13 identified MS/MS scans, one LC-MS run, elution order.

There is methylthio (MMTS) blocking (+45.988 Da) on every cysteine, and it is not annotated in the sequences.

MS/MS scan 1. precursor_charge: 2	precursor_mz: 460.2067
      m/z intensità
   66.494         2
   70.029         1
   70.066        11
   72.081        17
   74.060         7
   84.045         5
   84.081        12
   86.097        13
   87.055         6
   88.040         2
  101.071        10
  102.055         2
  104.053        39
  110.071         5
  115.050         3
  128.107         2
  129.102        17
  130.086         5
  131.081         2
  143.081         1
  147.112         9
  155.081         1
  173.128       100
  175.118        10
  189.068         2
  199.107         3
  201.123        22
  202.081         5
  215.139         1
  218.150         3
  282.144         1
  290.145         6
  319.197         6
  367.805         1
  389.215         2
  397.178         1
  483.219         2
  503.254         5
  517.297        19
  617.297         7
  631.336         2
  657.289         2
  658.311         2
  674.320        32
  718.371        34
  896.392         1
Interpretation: GGMGNNVDR (prob. 99%)
Peaks accounted for: V immonium 72.081, a(2) 87.055, D immonium 88.040, M immonium 104.053, b(2) 115.050, y(1) 175.118, y(2) 290.145, y(3) 389.215, y(4) 503.254, y(5) 617.297, y(6)-NH3 657.289, y(6) 674.320

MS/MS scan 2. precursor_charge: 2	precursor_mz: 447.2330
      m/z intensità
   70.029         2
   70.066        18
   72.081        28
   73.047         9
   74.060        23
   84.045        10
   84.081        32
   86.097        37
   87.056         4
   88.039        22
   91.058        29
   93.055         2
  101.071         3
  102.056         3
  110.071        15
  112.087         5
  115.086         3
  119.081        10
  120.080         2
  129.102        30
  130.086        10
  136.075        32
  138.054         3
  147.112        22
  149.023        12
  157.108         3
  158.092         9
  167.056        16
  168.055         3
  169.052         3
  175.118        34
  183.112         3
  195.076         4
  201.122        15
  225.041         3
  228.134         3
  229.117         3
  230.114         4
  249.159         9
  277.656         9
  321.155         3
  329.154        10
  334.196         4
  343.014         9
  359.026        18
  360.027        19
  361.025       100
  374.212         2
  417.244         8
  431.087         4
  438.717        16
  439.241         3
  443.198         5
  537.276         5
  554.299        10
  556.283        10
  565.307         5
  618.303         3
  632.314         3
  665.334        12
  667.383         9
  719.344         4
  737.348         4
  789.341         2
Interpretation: RGDNLYR (prob. 98%)
Peaks accounted for: L/I immonium 86.097, N immonium 87.056, D immonium 88.039, R-NH3 immonium 112.087, Y immonium 136.075, y(1)-H2O 157.108, y(1)-NH3 158.092, y(1) 175.118, y(2)-NH3 321.155, b(3) 329.154, parent-NH3++ 438.717, b(4) 443.198, b(5) 556.283, y(4) 565.307, b(6) 719.344, y(6) 737.348

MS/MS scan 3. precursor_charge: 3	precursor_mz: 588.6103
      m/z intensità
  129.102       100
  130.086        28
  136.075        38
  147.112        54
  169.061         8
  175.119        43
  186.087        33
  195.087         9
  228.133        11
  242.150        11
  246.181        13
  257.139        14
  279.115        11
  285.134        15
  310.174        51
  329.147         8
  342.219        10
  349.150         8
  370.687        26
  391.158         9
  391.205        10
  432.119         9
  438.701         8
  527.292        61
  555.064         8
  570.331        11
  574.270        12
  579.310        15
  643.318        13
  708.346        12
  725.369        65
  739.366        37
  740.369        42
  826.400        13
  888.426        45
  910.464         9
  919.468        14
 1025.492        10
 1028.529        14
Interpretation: HFGHLM(+15.99)HYGNEHIR (prob. 90%)
Peaks accounted for: Y immonium 136.075, y(1) 175.119, a(2) 257.139, b(2) 285.134, b(7)++ 438.701, y(10)++ 643.318, y(6)-NH3 708.346, y(6) 725.369, y(7) 888.426, y(8) 1025.492

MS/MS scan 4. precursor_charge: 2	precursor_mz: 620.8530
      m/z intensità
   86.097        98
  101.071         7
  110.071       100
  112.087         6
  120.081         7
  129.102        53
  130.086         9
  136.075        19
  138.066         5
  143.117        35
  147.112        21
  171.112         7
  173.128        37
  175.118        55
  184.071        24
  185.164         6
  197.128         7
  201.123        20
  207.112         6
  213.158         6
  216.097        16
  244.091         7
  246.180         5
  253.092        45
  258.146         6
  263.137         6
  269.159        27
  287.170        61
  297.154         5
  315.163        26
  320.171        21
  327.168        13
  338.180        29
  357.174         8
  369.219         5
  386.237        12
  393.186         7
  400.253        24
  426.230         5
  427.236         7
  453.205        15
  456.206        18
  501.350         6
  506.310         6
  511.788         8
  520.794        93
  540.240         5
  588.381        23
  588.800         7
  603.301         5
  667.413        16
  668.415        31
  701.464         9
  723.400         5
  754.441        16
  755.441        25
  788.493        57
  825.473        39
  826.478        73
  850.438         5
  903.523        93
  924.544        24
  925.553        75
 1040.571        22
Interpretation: SLHDSLSVVKR (prob. 99%)
Peaks accounted for: L/I immonium 86.097, H immonium 110.071, R-NH3 immonium 112.087, a(2) 173.128, y(1) 175.118, b(2) 201.123, int(HD) 253.092, b(3)-H2O 320.171, b(6)++ 327.168, b(3) 338.180, y(7)-NH3++ 386.237, b(4) 453.205, y(4) 501.350, y(9)-H2O++ 511.788, y(9)++ 520.794, b(5) 540.240, y(5) 588.381, y(6) 701.464, y(7) 788.493, y(8) 903.523, y(9) 1040.571

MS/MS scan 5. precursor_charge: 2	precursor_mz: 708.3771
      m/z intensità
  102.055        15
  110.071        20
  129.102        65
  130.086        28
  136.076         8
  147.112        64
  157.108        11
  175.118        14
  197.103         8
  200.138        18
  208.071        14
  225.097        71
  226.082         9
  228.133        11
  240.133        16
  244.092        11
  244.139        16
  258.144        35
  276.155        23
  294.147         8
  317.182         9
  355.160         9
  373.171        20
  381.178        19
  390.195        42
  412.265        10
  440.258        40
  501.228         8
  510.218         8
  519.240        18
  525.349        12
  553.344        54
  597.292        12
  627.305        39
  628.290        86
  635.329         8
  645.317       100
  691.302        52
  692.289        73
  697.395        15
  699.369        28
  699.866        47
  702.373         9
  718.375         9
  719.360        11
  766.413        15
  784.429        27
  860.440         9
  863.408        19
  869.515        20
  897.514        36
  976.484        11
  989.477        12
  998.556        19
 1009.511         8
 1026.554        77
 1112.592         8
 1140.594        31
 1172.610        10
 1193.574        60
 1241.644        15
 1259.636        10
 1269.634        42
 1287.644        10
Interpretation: RSPVIGSSLENEK (prob. 99%)
Peaks accounted for: E immonium 102.055, y(1)-H2O 129.102, y(1)-NH3 130.086, y(1) 147.112, int(EN-H2O) 226.082, int(EN) 244.092, b(2) 244.139, y(2)-H2O 258.144, y(2) 276.155, y(3)-NH3 373.171, y(3) 390.195, a(4) 412.265, b(4) 440.258, y(4)-H2O 501.228, y(4) 519.240, a(5) 525.349, b(5) 553.344, b(12)++ 635.329, b(7) 697.395, parent-H2O++ 699.369, parent-NH3++ 699.866, y(6) 719.360, b(8)-H2O 766.413, b(8) 784.429, y(8) 863.408, a(9) 869.515, b(9) 897.514, y(9) 976.484, a(10) 998.556, b(10) 1026.554, b(11) 1140.594, y(11) 1172.610, y(12)-H2O 1241.644, y(12) 1259.636, b(12) 1269.634

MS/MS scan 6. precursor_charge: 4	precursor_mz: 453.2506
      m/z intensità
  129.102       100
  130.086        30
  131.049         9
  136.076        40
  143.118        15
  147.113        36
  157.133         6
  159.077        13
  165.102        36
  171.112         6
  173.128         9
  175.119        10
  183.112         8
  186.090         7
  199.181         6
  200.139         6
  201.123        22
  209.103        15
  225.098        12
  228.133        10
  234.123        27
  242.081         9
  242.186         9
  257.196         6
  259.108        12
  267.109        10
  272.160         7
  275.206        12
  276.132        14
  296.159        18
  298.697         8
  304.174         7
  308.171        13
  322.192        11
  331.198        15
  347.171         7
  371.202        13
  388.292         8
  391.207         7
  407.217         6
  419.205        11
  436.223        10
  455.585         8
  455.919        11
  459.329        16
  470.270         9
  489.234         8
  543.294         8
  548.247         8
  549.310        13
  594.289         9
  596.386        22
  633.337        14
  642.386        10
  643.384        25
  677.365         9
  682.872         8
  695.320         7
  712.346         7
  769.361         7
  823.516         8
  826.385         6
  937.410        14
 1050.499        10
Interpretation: FQAVHEFQNLHALKK (prob. 99%)
Peaks accounted for: y(1)-H2O 129.102, y(1)-NH3 130.086, y(1) 147.113, y(2)-H2O 257.196, b(2)-NH3 259.108, y(2) 275.206, b(2) 276.132, y(5)++ 298.697, int(AVH) 308.171, b(3) 347.171, y(3) 388.292, y(11)+++ 455.585, y(11)+++ 13C 455.919, y(4) 459.329, y(5) 596.386, y(11)++ 682.872, b(6)-NH3 695.320, b(6) 712.346, y(7) 823.516

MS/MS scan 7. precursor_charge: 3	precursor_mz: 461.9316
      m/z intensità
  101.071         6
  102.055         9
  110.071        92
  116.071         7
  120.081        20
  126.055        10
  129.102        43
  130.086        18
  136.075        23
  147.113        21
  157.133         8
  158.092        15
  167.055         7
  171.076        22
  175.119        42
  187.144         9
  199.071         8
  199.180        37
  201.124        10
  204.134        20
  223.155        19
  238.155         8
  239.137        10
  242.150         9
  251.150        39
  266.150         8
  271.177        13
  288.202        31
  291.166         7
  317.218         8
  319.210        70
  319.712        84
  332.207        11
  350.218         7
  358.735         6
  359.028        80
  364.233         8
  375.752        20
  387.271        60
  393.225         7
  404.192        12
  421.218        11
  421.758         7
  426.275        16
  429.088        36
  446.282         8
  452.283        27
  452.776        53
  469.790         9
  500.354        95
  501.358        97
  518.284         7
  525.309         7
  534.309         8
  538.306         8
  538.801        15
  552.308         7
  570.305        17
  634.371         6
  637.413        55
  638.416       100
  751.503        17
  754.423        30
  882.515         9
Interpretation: LLQM(+15.99)KPGPWLGK (prob. 90%)
Peaks accounted for: Q immonium 101.071, y(1)-H2O 129.102, y(1)-NH3 130.086, y(1) 147.113, a(2) 199.180, y(2) 204.134, y(3) 317.218, y(7) 754.423, y(8) 882.515

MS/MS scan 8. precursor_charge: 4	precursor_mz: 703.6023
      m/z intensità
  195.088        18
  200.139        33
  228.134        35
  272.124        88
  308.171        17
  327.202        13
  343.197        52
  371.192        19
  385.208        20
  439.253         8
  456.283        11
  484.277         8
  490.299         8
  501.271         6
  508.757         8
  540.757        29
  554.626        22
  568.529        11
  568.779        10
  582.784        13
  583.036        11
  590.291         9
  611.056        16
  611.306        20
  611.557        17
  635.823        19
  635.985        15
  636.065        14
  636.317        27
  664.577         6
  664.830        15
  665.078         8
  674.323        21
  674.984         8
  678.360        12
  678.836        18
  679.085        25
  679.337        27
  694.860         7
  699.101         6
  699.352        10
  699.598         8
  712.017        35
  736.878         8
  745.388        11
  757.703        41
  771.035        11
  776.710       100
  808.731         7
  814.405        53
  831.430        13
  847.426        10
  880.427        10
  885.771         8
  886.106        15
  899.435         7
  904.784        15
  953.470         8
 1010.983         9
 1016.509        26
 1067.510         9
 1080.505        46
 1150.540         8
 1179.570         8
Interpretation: VGDVLGHLDEDTATSSGRPREETITR (prob. 99%)
Peaks accounted for: int(GH) 195.088, b(3) 272.124, int(LGH) 308.171, a(4) 343.197, b(4) 371.192, int(GDVL) 385.208, a(5) 456.283, b(5) 484.277, y(4) 490.299, y(8)++ 501.271, y(15)+++ 554.626, y(23)++++ 635.823, y(17)+++ 635.985, y(17)+++ 13C 636.317, y(24)++++ 664.577, y(24)++++ 13C 664.830, y(24)++++ 13C2 665.078, y(18)+++ 674.323, b(7) 678.360, y(25)++++ 678.836, y(25)++++ 13C 679.085, y(25)++++ 13C2 679.337, y(12)++ 694.860, parent-H2O++++ 699.101, parent-NH3++++ 699.352, parent-NH3++++ 13C 699.598, y(19)+++ 712.017, y(13)-NH3++ 736.878, y(13)++ 745.388, y(20)+++ 757.703, y(21)+++ 776.710, y(22)+++ 814.405, y(15)++ 831.430, y(23)+++ 847.426, y(16)-NH3++ 880.427, y(24)+++ 885.771, y(24)+++ 13C 886.106, y(25)+++ 904.784, y(17)++ 953.470, y(18)++ 1010.983, y(19)++ 1067.510, b(11) 1150.540

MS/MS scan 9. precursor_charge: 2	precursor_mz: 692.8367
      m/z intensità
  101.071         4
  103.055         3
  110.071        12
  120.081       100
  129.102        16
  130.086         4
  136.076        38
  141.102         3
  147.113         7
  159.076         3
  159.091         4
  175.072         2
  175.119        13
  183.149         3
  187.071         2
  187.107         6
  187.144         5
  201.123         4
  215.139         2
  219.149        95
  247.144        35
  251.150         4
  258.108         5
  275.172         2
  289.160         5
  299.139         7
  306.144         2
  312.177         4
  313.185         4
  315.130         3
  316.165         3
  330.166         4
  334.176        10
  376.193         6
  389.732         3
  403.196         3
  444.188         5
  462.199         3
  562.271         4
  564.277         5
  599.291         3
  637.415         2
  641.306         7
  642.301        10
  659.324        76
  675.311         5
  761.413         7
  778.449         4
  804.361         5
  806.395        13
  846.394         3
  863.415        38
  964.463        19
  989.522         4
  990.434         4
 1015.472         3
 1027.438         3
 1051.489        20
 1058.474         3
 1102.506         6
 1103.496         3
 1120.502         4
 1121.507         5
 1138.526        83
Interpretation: FVSSTGFPWSNR (prob. 99%)
Peaks accounted for: F immonium 120.081, int(TG) 159.076, W immonium 159.091, int(SS) 175.072, y(1) 175.119, int(VS) 187.107, a(2) 219.149, b(2) 247.144, y(2) 289.160, int(TGF) 306.144, b(3)-H2O 316.165, b(3) 334.176, y(3) 376.193, b(4)-H2O 403.196, y(4) 562.271, y(5)-NH3 642.301, y(5) 659.324, y(6) 806.395, y(7)-NH3 846.394, y(7) 863.415, y(8) 964.463, y(9) 1051.489, y(10)-NH3 1121.507, y(10) 1138.526

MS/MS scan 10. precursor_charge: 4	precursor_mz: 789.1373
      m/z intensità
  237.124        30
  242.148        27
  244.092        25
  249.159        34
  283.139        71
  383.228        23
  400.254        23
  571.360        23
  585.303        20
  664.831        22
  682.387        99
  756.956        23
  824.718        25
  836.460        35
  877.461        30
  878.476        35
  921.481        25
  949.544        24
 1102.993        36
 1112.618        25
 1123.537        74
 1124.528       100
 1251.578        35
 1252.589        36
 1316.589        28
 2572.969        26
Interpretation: KLSAPGQPGLYIDQQELELEEDDYKM(+15.99)K (prob. 90%)
Peaks accounted for: b(5)++ 249.159, int(PGQ) 283.139, b(4)-NH3 383.228, b(4) 400.254, y(4) 585.303, b(7) 682.387, y(20)+++ 824.718, b(9) 836.460, b(10) 949.544, y(17)++ 1102.993, y(10)-CH4SO 1251.578, y(10)-CH4SO 13C 1252.589

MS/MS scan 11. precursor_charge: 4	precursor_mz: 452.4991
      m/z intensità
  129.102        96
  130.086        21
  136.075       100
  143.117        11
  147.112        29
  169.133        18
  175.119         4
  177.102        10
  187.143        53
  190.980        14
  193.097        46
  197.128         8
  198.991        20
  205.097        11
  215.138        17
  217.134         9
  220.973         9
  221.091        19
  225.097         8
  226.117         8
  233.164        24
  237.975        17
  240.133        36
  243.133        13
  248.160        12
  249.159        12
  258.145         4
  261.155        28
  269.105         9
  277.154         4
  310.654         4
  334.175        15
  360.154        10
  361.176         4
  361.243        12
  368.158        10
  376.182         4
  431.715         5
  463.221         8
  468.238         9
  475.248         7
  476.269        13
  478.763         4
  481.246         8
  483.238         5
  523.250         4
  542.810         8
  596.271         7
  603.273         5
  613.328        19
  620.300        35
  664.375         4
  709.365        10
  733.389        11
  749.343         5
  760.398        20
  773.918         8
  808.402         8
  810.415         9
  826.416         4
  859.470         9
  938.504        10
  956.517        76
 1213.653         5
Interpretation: IFGYLEKPVFHDLTK (prob. 99%)
Peaks accounted for: y(1)-H2O 129.102, y(1)-NH3 130.086, Y immonium 136.075, y(1) 147.112, a(2) 233.164, y(2) 248.160, int(GYL) 334.175, y(3) 361.243, int(FGY) 368.158, int(GYLE) 463.221, y(4) 476.269, y(8)++ 478.763, b(4) 481.246, y(9)++ 542.810, y(5) 613.328, int(PVFHDL) 709.365, y(6) 760.398, y(13)++ 773.918, y(7) 859.470, y(8)-H2O 938.504, y(8) 956.517, y(10) 1213.653

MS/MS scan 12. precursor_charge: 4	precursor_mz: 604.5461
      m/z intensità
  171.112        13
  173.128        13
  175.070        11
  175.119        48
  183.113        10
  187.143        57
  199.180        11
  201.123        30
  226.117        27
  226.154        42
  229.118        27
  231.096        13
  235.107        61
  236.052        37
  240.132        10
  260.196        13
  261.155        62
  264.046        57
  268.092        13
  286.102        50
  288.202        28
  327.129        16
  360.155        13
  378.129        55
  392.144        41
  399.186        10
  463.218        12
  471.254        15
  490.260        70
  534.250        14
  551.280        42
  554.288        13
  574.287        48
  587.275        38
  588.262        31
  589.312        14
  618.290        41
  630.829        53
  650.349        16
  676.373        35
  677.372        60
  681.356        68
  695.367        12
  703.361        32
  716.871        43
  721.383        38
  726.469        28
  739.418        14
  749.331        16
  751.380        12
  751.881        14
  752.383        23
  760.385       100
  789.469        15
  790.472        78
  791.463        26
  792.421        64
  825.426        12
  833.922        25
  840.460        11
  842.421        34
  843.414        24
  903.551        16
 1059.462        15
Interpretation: DKQVM(+15.99)MFSATLSQEIRPICR (prob. 95%)
Peaks accounted for: y(1) 175.119, b(2)-H2O 226.117, b(4) 471.254, y(4) 534.250, b(5)-CH4SO 554.288, y(9)++ 574.287, b(5) 618.290, y(10)++ 630.829, y(11)++ 681.356, y(12)++ 716.871, b(6) 749.331, y(13)-H2O++ 751.380, y(13)-NH3++ 751.881, y(13)-NH3++ 13C 752.383, y(13)++ 760.385, y(14)++ 833.922

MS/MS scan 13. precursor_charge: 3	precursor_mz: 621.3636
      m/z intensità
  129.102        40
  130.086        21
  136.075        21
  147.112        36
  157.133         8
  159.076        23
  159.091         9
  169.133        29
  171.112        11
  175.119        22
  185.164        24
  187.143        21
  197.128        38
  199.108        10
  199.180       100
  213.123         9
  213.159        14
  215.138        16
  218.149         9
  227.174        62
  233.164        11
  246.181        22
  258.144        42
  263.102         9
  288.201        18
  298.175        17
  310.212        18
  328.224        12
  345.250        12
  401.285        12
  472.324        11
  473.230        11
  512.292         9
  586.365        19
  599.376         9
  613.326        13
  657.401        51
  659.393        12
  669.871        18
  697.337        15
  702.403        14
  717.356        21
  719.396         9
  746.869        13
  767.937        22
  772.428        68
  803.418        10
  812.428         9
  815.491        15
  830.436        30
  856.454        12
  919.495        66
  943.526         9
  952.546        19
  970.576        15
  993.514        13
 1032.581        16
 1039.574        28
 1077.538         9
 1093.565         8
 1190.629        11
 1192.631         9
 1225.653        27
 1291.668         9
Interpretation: LLTPVIWSHIDEIVVK (prob. 99%)
Peaks accounted for: y(1)-H2O 129.102, y(1)-NH3 130.086, y(1) 147.112, W immonium 159.091, a(2) 199.180, b(2) 227.174, y(2) 246.181, int(TPV) 298.175, b(3)-H2O 310.212, b(3) 328.224, y(3) 345.250, y(13)+++ 512.292, y(10)++ 613.326, y(11)++ 669.871, y(6) 702.403, y(12)++ 719.396, y(13)++ 767.937, y(7) 815.491, y(8) 952.546, y(9) 1039.574, y(10) 1225.653

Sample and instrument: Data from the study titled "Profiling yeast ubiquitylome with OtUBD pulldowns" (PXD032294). Source organism: Saccharomyces cerevisiae. The sample: material: whole cell lysate, affinity pulldown eluate; medium: YPD; time: mid-exponential phase. The digest was prepared with trypsin. Mass spectrometer: Q Exactive.